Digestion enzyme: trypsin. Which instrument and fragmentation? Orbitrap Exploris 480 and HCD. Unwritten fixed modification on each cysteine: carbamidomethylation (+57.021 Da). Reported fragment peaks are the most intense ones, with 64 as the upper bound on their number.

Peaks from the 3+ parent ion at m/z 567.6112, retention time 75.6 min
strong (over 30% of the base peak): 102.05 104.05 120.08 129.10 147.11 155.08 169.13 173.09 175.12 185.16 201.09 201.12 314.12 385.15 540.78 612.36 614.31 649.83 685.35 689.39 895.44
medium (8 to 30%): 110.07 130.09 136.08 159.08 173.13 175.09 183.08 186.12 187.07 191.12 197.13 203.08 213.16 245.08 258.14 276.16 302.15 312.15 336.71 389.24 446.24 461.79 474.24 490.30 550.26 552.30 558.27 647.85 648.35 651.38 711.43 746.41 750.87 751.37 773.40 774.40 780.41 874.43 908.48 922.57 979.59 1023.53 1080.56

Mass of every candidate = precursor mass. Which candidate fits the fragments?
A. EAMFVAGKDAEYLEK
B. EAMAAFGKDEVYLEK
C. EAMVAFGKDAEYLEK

B
The matched b and y ions number 7 for A, 15 for B and 7 for C.

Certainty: almost certain
What each peak is: y1 at 147.11 | y2 at 276.16 | y3 at 389.24 | y4 at 552.30 | y5 at 651.38 | y6 at 780.41 | y7 at 895.44 | y8 at 1023.53 | y9 at 1080.56 | y9 2+ at 540.78 | y10 2+ at 614.31 | y11 2+ at 649.83 | y12 2+ at 685.35 | y13 2+ at 750.87 | b2 at 201.09 | y1-H2O at 129.10 | y1-NH3 at 130.09 | y2-H2O at 258.14 | b2-H2O at 183.08 | b3-H2O at 314.12 | b4-H2O at 385.15 | a1 at 102.05 | a2 at 173.09 | internal AM-CO at 175.09 | internal GK at 186.12 | internal AM at 203.08 | internal DE at 245.08 | imm(M) at 104.05 | imm(F) at 120.08 | imm(Y) at 136.08 | y13 2+ iso1 at 751.37